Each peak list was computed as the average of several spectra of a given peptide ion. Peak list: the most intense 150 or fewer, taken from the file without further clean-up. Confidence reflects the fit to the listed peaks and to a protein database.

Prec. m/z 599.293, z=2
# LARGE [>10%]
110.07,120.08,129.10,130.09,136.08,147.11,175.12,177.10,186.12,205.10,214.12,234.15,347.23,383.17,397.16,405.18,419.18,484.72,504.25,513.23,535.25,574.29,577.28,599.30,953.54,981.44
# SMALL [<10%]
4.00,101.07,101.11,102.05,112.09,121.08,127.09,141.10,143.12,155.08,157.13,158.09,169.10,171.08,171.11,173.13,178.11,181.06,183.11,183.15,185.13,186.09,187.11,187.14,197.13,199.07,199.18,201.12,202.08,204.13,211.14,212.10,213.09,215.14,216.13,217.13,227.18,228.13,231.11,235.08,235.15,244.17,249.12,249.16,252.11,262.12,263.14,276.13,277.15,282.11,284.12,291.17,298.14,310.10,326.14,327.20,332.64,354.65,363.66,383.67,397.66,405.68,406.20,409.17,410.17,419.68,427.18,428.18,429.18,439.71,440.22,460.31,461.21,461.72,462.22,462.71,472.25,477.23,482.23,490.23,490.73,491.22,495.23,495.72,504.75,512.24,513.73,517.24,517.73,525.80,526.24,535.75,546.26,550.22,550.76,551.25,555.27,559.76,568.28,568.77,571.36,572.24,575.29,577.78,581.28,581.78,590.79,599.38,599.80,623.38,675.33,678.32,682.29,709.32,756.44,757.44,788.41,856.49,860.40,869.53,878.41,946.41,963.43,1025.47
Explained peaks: 101.11 is immonium K; 120.08 is immonium F; 121.08 is immonium F isotope; 129.10 is y1-H2O; 130.09 is y1-NH3; 147.11 is y1; 177.10 is a2; 178.11 is a2 isotope; 205.10 is b2; 216.13 is y2-H2O; 234.15 is y2; 235.15 is y2 isotope; 262.12 is b3; 284.12 is int PAD; 291.17 is y3; 410.17 is b4; 428.18 is int PADGS; 429.18 is int PADGS isotope; 477.23 is y5; 574.29 is y6; 575.29 is y6 isotope; 599.30 is p^2; 599.80 is p^2 isotope; 675.33 is y7; 788.41 is y8
Peptide matches:
1) GFGF[+0.9840]ITPADGSK | 99%
PTMs: deamidation on F4 | Cleavages seen: 9 of 11 | Source protein: Cold shock-like protein CspC (cspC, P0A9Y6) | Position in protein: 16-27 | Taxon: Escherichia coli

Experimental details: This sample is of Escherichia coli origin. Fragmentation mode: HCD.